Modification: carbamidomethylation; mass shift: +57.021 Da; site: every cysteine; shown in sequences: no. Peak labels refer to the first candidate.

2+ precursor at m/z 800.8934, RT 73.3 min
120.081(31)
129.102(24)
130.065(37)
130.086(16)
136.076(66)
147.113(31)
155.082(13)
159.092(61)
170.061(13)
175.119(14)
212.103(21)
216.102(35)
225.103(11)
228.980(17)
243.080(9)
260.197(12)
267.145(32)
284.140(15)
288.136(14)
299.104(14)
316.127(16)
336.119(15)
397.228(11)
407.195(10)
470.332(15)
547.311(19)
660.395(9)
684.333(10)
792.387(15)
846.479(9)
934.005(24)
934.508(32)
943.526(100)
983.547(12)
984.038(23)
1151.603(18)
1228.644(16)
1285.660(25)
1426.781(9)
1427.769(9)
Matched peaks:
y1-H2O: 129.102
y1-NH3: 130.086
y1: 147.113
immonium W: 159.092
internal GPG: 212.103
y2: 260.197
a2: 288.136
b2: 316.127
y5: 547.311
y6: 660.395
internal PWLSQ[Deamidated]A: 684.333
precursor-NH3++: 792.387
y7: 846.479
y8: 943.526
y11: 1228.644
y12: 1285.660
Candidate peptides:
- WEGPGMPWLSQ[Deamidated]ALK, fairly high
Chemical formula: C75H109N17O20S
Calculated monoisotopic mass: 1599.7756 Da
Explained intensity: 45%
Bonds covered: 8 of 13
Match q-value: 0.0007
Order taken from the database: W1-E2, P4-M6, S10-A12

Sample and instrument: Sample conditions: organism: Metallosphaera javensis; material: whole cells; treatment: none (host monoculture). The proteins were cleaved with trypsin. Fragmentation was carried out by HCD, with Orbitrap Exploris 480 as the instrument.